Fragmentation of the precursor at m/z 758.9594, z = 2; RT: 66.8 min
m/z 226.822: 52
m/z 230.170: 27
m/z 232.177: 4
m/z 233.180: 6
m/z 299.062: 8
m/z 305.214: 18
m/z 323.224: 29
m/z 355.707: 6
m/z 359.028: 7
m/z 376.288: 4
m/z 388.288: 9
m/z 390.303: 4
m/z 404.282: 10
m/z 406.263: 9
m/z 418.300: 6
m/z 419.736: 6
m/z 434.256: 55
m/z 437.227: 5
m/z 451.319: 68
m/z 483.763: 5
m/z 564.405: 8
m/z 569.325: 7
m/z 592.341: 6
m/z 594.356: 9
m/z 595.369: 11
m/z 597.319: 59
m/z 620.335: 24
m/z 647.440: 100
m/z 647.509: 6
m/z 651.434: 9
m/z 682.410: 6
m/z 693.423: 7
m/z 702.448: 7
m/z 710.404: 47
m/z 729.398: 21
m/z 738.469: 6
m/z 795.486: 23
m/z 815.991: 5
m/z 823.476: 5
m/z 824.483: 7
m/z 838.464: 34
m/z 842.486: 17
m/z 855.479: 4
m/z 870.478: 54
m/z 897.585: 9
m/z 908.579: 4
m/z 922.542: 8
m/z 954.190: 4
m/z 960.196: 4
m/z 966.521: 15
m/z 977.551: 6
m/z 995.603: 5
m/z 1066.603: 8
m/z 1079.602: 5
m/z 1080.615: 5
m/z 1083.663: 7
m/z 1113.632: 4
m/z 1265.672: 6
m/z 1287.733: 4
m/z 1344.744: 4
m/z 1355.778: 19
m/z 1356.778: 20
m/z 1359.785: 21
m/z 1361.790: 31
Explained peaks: 451.32 (y1 +K(tmtpro)) | 647.44 (y3 +PV) | 897.59 (y5 +HL) | 1083.66 (y6 +W) | 434.26 (b1 +(tmtpro)-E) | 620.34 (b2 +W) | 870.48 (b4 +HL) | 1066.60 (b6 +PV) | 406.26 (a1) | 592.34 (a2) | 729.40 (a3) | 842.49 (a4) | 437.23 (int. WHL) | 305.21 (cleaved tag)
Best match: (tmtpro)-EWHLPVK(tmtpro)
Conf.: tentative
Competing matches: none
Observed mass: 1515.904 Da

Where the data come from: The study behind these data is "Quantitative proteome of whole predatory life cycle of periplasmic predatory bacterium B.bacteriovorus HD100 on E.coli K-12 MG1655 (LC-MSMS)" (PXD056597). The sample was taken from Bdellovibrio bacteriovorus HD100. Proteolytic enzyme: trypsin. The data come from Orbitrap Fusion Lumos.